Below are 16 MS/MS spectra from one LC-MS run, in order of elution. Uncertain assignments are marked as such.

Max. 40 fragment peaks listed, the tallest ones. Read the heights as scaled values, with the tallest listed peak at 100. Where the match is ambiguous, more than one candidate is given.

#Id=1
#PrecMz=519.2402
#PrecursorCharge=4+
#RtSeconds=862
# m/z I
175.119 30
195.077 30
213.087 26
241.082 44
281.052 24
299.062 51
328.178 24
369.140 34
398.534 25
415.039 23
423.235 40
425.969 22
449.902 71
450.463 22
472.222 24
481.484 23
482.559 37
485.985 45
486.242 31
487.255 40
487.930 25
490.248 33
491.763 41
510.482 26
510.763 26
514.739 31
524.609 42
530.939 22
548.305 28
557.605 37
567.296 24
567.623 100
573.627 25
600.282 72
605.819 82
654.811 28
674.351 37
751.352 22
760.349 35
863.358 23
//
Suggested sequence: EEQELHDIHSTRS(ph)KER (doubtful, 35%) / EEQELHDIHS(ph)TRSKER (doubtful, 30%) / EEQELHDIHST(ph)RSKER (doubtful, 20%)
The fragments leave the site open.
From protein: Neuronal membrane glycoprotein M6-a (Gpm6a, P35802)
Protein positions: 258-273
Interpreted peaks (best match): 175.12 is y1; 241.08 is b2-18; 369.14 is b3-18; 398.53 is y9^3; 423.24 is y7-98^2; 472.22 is y7^2; 482.56 is y11^3; 491.76 is y8-98^2; 514.74 is precursor-18^4; 548.31 is y9-98^2; 605.82 is y10-98^2; 654.81 is y10^2; 674.35 is y11-98^2; 863.36 is b7-18

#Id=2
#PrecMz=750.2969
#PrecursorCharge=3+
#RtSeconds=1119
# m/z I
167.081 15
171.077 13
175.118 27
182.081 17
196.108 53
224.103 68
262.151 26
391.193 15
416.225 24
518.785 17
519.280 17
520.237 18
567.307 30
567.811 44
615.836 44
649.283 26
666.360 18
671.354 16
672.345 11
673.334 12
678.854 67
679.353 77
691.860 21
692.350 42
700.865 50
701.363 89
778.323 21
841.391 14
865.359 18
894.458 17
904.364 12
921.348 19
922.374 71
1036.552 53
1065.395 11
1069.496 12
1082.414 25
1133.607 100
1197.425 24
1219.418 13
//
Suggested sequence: SATRS(ph)PDSGLDC(cam)GSEEEESR (fairly confident, 90%) / SATRSPDS(ph)GLDC(cam)GSEEEESR (doubtful, 5%)
The fragments leave the site open.
From protein: RIMS-binding protein 2 (Rimbp2, A0A571BDA2)
Protein positions: 891-910
Order not fixed by the main ion series: S1-R4, S5-L10
Interpreted peaks (best match): 175.12 is y1; 262.15 is y2; 391.19 is y3; 416.23 is b4; 520.24 is y4; 649.28 is y5; 778.32 is y6; 865.36 is y7; 904.36 is y8-18; 921.35 is b9-18; 922.37 is y8; 1069.50 is b11-98; 1082.41 is y9; 1197.43 is y10

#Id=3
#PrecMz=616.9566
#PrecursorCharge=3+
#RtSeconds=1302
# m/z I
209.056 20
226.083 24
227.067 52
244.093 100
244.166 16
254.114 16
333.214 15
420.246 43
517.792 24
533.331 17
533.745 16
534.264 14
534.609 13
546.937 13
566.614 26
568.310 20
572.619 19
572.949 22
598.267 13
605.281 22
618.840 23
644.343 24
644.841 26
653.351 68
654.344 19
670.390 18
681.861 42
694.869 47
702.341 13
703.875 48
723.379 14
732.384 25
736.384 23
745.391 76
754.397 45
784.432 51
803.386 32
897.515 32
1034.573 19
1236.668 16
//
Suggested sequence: DQTTS(ph)TTHINHISSVK (confident, 98%)
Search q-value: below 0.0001
From protein: Protein FAM171B (Fam171b, Q14CH0)
Protein positions: 401-416
Order not fixed by the main ion series: D1-Q2, S14-K16
Interpreted peaks: 226.08 is b2-18; 227.07 is b2-17; 244.09 is b2; 333.21 is y3; 420.25 is y4; 517.79 is y9^2; 533.33 is y5; 568.31 is y10^2; 618.84 is y11^2; 670.39 is y6; 702.34 is y12^2; 703.88 is y13-98^2; 754.40 is y14-98^2; 784.43 is y7; 803.39 is y14^2; 897.52 is y8; 1034.57 is y9; 1236.67 is y11

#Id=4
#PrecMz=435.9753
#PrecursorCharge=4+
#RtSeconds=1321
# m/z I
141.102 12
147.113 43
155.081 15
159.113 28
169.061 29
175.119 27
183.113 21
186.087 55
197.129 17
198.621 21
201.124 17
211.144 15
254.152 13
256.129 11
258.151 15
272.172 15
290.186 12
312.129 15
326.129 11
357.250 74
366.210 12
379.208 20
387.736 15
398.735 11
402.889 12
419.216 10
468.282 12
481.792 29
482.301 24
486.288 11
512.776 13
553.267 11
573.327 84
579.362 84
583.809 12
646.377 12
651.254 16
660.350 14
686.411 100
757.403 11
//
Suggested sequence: TRS(ph)PEQPGTKPPLPR (fairly confident, 85%) / something else (doubtful, 15%)
From protein: Capping protein inhibiting regulator of actin like (Cracdl, E9Q3M9)
Protein positions: 959-973
Order not fixed by the main ion series: T1-E5, P7-K10, P11-L13
Interpreted peaks: 175.12 is y1; 256.13 is int PGT; 272.17 is y2; 290.19 is y5^2; 326.13 is b5^2; 481.79 is y9^2; 553.27 is b5-98; 579.36 is y5; 651.25 is b5

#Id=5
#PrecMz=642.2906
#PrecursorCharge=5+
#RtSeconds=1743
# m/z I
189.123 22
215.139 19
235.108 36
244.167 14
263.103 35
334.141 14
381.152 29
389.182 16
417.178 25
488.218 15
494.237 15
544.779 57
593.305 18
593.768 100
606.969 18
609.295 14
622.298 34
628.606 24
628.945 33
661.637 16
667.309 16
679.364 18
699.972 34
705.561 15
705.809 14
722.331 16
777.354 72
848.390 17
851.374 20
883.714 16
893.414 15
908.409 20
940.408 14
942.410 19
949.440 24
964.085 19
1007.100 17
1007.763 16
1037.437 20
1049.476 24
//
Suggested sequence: DQHLQPSKDHRTS(ph)ASDVDADNNHLGAEVA (tentative, 40%) / DQHLQPSKDHRT(ph)SASDVDADNNHLGAEVA (doubtful, 20%) / DQHLQPSKDHRTSAS(ph)DVDADNNHLGAEVA (doubtful, 20%) / DQHLQPS(ph)KDHRTSASDVDADNNHLGAEVA (doubtful, 10%)
The fragments leave the site open.
From protein: Semaphorin-4A (Sema4a, Q62178)
Protein positions: 732-760
Interpreted peaks (best match): 189.12 is y2; 381.15 is b3; 494.24 is b4; 622.30 is b5; 628.61 is b16^3; 628.95 is b16^3+i; 661.64 is b17^3; 699.97 is b18^3; 883.71 is b23^3; 893.41 is b16-98^2; 940.41 is b25^3; 942.41 is b16^2; 964.09 is b26^3; 1007.10 is b27^3

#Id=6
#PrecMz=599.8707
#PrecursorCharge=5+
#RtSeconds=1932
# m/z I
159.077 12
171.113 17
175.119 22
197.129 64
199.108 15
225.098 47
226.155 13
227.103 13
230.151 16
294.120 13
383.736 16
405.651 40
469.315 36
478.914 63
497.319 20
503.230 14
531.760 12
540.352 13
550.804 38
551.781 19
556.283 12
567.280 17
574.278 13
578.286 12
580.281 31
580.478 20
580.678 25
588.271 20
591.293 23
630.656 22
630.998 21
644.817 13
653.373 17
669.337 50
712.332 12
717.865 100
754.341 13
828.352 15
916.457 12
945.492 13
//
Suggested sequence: SHS(ph)PTHT(ph)PTPETKPPTEDELHQQIK (tentative, 60%) / SHS(ph)PT(ph)HTPTPETKPPTEDELHQQIK (doubtful, 15%) / SHS(ph)PTHTPT(ph)PETKPPTEDELHQQIK (doubtful, 10%) / something else (doubtful, 15%)
The fragments leave the site open.
From protein: Regulator of G-protein signaling 7 (Rgs7, O54829)
Protein positions: 239-263
Interpreted peaks (best match): 171.11 is int PT-28; 199.11 is int PT; 225.10 is b2; 226.16 is int KP; 227.10 is int PE; 230.15 is int TK; 294.12 is b3-98; 383.74 is y6^2; 405.65 is b7-98^2; 478.91 is y12^3; 580.28 is precursor-98^5; 580.48 is precursor-98^5+i; 580.68 is precursor-98^5+2i; 630.66 is y16^3; 653.37 is y5; 669.34 is y11^2; 717.87 is y12^2; 945.49 is y16^2

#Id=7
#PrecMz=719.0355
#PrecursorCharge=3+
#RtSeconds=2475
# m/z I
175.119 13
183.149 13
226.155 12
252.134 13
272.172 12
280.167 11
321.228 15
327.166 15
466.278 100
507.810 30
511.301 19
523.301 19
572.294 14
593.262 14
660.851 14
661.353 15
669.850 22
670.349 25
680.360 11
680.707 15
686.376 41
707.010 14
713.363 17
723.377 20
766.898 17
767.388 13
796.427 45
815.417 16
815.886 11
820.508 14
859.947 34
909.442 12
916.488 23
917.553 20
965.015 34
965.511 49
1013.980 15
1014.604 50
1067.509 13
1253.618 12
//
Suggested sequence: KPLSVSPSTDGLRSPS(ph)PPPR (leaning, 80%) / KPLSVSPSTDGLRS(ph)PSPPPR (doubtful, 10%)
The fragments leave the site open.
Interpreted peaks (best match): 175.12 is y1; 226.16 is b2; 272.17 is y2; 321.23 is b3-18; 466.28 is y4; 523.30 is y10-98^2; 572.29 is y10^2; 686.38 is precursor-98^3; 713.36 is precursor-17^3; 723.38 is y14-98^2; 766.90 is y15-98^2; 796.43 is b16-98^2; 815.89 is y15^2; 859.95 is y17-98^2; 916.49 is y18-98^2; 965.02 is y19-98^2; 965.51 is y19-98^2+i

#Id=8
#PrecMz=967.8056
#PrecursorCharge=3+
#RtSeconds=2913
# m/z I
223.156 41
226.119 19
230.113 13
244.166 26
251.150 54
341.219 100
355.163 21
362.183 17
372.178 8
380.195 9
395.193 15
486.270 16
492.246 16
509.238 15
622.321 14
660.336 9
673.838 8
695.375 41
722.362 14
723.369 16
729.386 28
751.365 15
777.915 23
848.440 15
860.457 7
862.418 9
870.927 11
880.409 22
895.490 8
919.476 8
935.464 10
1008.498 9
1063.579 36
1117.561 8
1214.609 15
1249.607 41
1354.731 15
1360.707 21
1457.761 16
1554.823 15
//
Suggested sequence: HLEELEEKS(ph)ATPPPAEPASLPQEPPK (tentative, 60%) / HLEELEEKSAT(ph)PPPAEPASLPQEPPK (doubtful, 35%)
The fragments leave the site open.
From protein: Ras GTPase-activating protein-binding protein 2 (G3bp2, P97379)
Protein positions: 217-242
Interpreted peaks (best match): 223.16 is a2; 226.12 is int PQ; 244.17 is y2; 251.15 is b2; 341.22 is y3; 355.16 is int PQE; 362.18 is b3-18; 372.18 is int LEE; 380.20 is b3; 395.19 is int PPAE; 492.25 is int PPPAE; 509.24 is b4; 622.32 is b5; 673.84 is b12-98^2; 695.38 is y6; 722.36 is b13-98^2; 723.37 is a6; 729.39 is y14^2; 751.37 is b6; 777.92 is y15^2; 870.93 is b16-98^2; 880.41 is b7; 895.49 is y8; 1008.50 is b8; 1063.58 is y10; 1249.61 is b11-98; 1360.71 is y13; 1457.76 is y14; 1554.82 is y15

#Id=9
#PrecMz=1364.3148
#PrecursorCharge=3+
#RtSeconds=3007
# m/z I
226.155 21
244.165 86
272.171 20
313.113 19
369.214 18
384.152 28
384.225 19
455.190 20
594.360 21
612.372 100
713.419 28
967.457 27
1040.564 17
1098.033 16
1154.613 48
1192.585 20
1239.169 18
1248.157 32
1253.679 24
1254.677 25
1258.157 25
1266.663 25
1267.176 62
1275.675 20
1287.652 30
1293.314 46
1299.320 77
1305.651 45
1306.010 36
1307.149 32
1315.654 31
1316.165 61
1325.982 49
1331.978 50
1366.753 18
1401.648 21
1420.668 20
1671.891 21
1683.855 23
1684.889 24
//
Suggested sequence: ENSAAPSPGRPQSAS(ph)PAKEEQKS(ph)ETLVNAQQTPLGTPK (tentative, 45%) / ENSAAPSPGRPQSAS(ph)PAKEEQKSET(ph)LVNAQQTPLGTPK (doubtful, 10%) / ENSAAPSPGRPQS(ph)AS(ph)PAKEEQKSETLVNAQQTPLGTPK (doubtful, 10%) / ENSAAPSPGRPQS(ph)ASPAKEEQKS(ph)ETLVNAQQTPLGTPK (doubtful, 10%) / something else (doubtful, 25%)
The fragments leave the site open.
Interpreted peaks (best match): 226.16 is y2-18; 244.17 is y2; 313.11 is b3-18; 369.21 is int TPLG; 384.15 is b4-18; 384.23 is y4-18; 455.19 is b5-18; 594.36 is y6-18; 612.37 is y6; 713.42 is y7; 967.46 is b10; 1040.56 is y10; 1154.61 is y11; 1192.59 is b12; 1253.68 is y12; 1254.68 is y12+i; 1287.65 is y23^2; 1366.75 is y13

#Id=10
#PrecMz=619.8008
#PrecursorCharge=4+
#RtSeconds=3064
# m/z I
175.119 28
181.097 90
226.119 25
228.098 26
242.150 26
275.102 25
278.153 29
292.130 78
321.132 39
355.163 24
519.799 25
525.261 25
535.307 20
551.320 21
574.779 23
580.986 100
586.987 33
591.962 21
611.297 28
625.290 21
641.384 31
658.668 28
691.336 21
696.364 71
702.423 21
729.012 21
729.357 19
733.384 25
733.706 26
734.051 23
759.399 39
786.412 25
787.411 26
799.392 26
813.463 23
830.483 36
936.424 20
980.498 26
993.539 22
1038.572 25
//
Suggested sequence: YQLSIHEREDS(ph)PQSHVLVMK (fairly confident, 85%) / something else (doubtful, 15%)
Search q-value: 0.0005
From protein: Sodium/potassium-transporting ATPase subunit alpha-2 (Atp1a2, Q6PIE5)
Protein positions: 486-505
Order not fixed by the main ion series: Y1-Q2, S4-I5, H6-S11, P12-Q13, S14-V18, M19-K20
Interpreted peaks: 275.10 is b2-17; 278.15 is y2; 292.13 is b2; 519.80 is y9^2; 691.34 is y17^3; 729.01 is y18^3; 813.46 is y7; 936.42 is y15^2; 1038.57 is y9

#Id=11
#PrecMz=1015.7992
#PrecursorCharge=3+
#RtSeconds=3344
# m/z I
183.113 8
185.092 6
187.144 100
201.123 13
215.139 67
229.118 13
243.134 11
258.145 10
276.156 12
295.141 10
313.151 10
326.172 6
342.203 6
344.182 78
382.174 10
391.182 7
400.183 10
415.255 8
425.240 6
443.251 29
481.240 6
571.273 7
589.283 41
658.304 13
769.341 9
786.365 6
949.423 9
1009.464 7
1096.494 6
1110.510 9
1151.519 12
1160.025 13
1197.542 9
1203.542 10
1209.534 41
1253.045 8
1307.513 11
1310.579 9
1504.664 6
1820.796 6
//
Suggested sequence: TLEVVSPSQSVTGSAGHTPYYQS(ph)PTDEK (confident, 99%)
From protein: Microtubule-associated protein 1B (Map1b, P14873)
Protein positions: 1312-1339
Order not fixed by the main ion series: T1-L2, V5-T18, P19-S23, P24-T25, E27-K28
Interpreted peaks: 183.11 is int VT-18; 185.09 is int SP; 187.14 is a2; 201.12 is int VT; 215.14 is b2; 229.12 is int EV; 243.13 is int LE; 258.15 is y2-18; 276.16 is y2; 295.14 is int PSQ-18; 313.15 is int PSQ; 326.17 is b3-18; 342.20 is int LEV; 344.18 is b3; 391.18 is y3; 400.18 is int SPSQ; 415.26 is a4; 425.24 is b4-18; 443.25 is b4; 571.27 is y5-18; 589.28 is y5; 658.30 is y6-98; 786.37 is y7-98; 949.42 is y8-98; 1160.03 is y22-98^2; 1203.54 is y23-98^2; 1209.53 is y10-98; 1307.51 is y10; 1310.58 is y11-98; 1504.66 is y13-98; 1820.80 is y17-98

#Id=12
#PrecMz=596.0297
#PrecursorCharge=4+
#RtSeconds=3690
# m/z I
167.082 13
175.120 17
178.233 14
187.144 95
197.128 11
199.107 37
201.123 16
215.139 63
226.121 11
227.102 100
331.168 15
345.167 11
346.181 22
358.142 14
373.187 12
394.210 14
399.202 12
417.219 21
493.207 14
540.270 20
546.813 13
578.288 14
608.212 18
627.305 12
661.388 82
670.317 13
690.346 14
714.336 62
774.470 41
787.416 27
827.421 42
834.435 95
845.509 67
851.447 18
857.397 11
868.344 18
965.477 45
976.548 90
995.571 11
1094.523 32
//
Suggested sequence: RSSAGS(ph)LESNVEGSIISSPHMR (tentative, 40%) / RSS(ph)AGSLESNVEGSIISSPHMR (doubtful, 20%) / RS(ph)SAGSLESNVEGSIISSPHMR (doubtful, 20%) / something else (doubtful, 20%)
The fragments leave the site open.
From protein: IQ motif and Sec7 domain 1 (Iqsec1, E9PUA3)
Protein positions: 922-943
Interpreted peaks (best match): 175.12 is y1; 331.17 is b3; 540.27 is y4; 608.21 is b6-18; 627.31 is y5; 714.34 is y6; 827.42 is y7; 868.34 is b8
Probable second peptide in the scan: TLMALGSVAVTK, 2+, precursor 595.85. Ions: 215.14 is b2; 346.18 is b3; 417.22 is b4; 661.39 is y7; 774.47 is y8; 845.51 is y9; 976.55 is y10

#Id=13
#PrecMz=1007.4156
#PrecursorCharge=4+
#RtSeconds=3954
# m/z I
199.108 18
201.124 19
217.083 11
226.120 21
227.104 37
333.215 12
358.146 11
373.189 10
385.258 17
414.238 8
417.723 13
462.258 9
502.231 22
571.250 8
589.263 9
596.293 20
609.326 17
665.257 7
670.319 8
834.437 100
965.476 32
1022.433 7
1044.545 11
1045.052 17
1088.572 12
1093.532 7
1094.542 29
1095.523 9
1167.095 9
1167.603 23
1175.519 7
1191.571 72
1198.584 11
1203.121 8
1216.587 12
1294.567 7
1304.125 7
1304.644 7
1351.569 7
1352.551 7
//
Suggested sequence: DLKGPS(ph)SQEDESGGLEDS(ph)PDRGAC(cam)STPEMPQFESVK (doubtful, 15%) / DLKGPSS(ph)QEDESGGLEDS(ph)PDRGAC(cam)STPEMPQFESVK (doubtful, 10%) / something else (leaning, 75%)
The fragments leave the site open.
Interpreted peaks (best match): 199.11 is b4-17^2; 201.12 is a2; 217.08 is int ES; 226.12 is int PQ; 227.10 is int PE; 333.22 is y3; 358.15 is int PEM; 373.19 is int PQF; 414.24 is b4; 417.72 is y7^2; 462.26 is y4; 502.23 is int PQFE; 589.26 is int PQFES; 596.29 is y10^2; 609.33 is y5; 834.44 is y7; 965.48 is y8; 1022.43 is b9; 1191.57 is y10

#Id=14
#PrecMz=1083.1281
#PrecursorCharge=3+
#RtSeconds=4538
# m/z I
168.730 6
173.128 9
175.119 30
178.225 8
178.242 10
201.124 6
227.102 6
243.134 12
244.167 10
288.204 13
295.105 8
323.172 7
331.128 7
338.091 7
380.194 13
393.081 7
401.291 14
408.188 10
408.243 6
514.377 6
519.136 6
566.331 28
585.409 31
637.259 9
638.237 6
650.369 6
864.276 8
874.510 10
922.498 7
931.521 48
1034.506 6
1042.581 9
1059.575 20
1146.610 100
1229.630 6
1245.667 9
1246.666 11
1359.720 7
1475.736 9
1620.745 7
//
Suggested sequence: QNS(ph)LNDEC(cam)C(cam)QSDLEDNVSQGSSDALLLR (fairly confident, 90%)
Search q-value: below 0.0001
From protein: BTB/POZ domain-containing protein KCTD8 (Kctd8, Q50H33)
Protein positions: 153-180
Order not fixed by the main ion series: Q1-D15, S21-D23
Interpreted peaks: 175.12 is y1; 243.13 is int LE; 288.20 is y2; 393.08 is b3-17; 401.29 is y3; 514.38 is y4; 585.41 is y5; 864.28 is b7-17; 874.51 is y8; 931.52 is y9; 1059.58 is y10; 1146.61 is y11; 1245.67 is y12; 1246.67 is y12+i; 1359.72 is y13

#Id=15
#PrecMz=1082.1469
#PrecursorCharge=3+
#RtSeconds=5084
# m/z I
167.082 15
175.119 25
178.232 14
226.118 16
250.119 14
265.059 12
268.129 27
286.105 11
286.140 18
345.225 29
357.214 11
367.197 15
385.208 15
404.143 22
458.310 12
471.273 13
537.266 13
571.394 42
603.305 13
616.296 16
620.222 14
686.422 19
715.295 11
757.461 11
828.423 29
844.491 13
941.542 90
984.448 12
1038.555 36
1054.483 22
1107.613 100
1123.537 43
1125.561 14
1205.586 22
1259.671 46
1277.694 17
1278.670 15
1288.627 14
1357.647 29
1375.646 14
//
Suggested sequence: DTSSNDINGGVEPTPSTVST(ph)PS(ph)PSADLLGLR (tentative, 60%) / DTSSNDINGGVEPTPSTVS(ph)TPS(ph)PSADLLGLR (doubtful, 15%) / DTSSNDINGGVEPT(ph)PSTVSTPS(ph)PSADLLGLR (doubtful, 5%) / something else (doubtful, 20%)
The fragments leave the site open.
From protein: AP-2 complex subunit alpha-1 (Ap2a1, P17426)
Protein positions: 634-664
Interpreted peaks (best match): 175.12 is y1; 265.06 is int PS(ph); 268.13 is int GVE-18; 286.11 is b3-18; 286.14 is int GVE; 345.23 is y3; 385.21 is int PSTV; 404.14 is int SSND; 458.31 is y4; 471.27 is y9^2; 571.39 is y5; 603.31 is y11^2; 620.22 is b6; 686.42 is y6; 715.30 is b7-18; 757.46 is y7; 844.49 is y8; 941.54 is y9; 1107.61 is y11-98; 1205.59 is y11; 1288.63 is y12-98; 1375.65 is y13-98

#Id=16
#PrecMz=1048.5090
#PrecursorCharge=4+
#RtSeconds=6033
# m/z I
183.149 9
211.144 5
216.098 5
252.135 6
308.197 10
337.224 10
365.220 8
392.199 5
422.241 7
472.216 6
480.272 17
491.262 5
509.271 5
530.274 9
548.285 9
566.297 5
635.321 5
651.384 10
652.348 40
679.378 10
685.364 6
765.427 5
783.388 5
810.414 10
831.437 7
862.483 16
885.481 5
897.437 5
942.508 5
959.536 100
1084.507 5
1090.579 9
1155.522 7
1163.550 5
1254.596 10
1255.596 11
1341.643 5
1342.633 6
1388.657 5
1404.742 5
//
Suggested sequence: SQQQKPEEEAVSSSQS(ph)PTATEIPGPLGSGLMPPLPFFNK (tentative, 50%) / SQQQKPEEEAVSSS(ph)QSPTATEIPGPLGSGLMPPLPFFNK (doubtful, 10%) / SQQQKPEEEAVSS(ph)SQSPTATEIPGPLGSGLMPPLPFFNK (doubtful, 10%) / SQQQKPEEEAVSSSQSPT(ph)ATEIPGPLGSGLMPPLPFFNK (doubtful, 5%) / something else (doubtful, 25%)
The fragments leave the site open.
Interpreted peaks (best match): 183.15 is int IP-28; 211.14 is int IP; 216.10 is b2; 252.14 is int PGP; 308.20 is int PPL; 365.22 is int IPGP; 392.20 is int PFF; 422.24 is int PGPLG; 472.22 is b4; 480.27 is y8^2; 509.27 is int PGPLGS; 635.32 is y5-17; 652.35 is y5; 765.43 is y6; 862.48 is y7; 942.51 is y8-17; 959.54 is y8; 1084.51 is b9; 1090.58 is y9; 1155.52 is b10; 1254.60 is b11; 1255.60 is b11+i; 1341.64 is b12; 1404.74 is y13

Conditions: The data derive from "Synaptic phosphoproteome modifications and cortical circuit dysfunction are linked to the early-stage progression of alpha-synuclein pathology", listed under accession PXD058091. This sample is of Mus musculus origin. Conditions of this sample: strain: C57; material: sensorimotor cortex homogenate; treatment: monomeric alpha-synuclein (control); time: 3 months post-injection; extract: phosphopeptide enrichment (PolyMAC). Enzyme: trypsin. The peptide ions were fragmented by HCD; the mass spectrometer was Orbitrap Fusion Lumos.